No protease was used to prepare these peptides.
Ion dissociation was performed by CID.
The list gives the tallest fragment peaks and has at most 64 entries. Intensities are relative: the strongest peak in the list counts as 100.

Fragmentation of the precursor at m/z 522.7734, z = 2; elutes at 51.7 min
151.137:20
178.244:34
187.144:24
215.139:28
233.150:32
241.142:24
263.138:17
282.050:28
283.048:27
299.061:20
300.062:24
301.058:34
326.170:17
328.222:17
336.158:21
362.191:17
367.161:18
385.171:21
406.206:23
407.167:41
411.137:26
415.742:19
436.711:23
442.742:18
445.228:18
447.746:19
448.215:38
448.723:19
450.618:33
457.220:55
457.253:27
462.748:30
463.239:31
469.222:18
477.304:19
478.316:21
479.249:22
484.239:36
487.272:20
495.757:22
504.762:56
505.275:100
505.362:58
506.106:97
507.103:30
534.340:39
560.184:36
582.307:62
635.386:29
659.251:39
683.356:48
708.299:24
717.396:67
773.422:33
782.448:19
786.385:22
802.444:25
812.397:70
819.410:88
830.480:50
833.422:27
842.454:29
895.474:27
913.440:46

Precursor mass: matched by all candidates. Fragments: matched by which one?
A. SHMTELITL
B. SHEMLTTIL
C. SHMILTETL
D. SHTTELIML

SHMILTETL, choice C.

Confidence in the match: 0.99
Ions assigned:
- y2-H2O, 215.139
- y2, 233.150
- int(ILT), 328.222
- y3, 362.191
- y4-H2O, 445.228
- b8-H2O²⁺, 448.215
- b8²⁺, 457.220
- y4, 463.239
- b4, 469.222
- b5, 582.307
- b6, 683.356
- y7-H2O, 802.444
- b7, 812.397
- b8, 913.440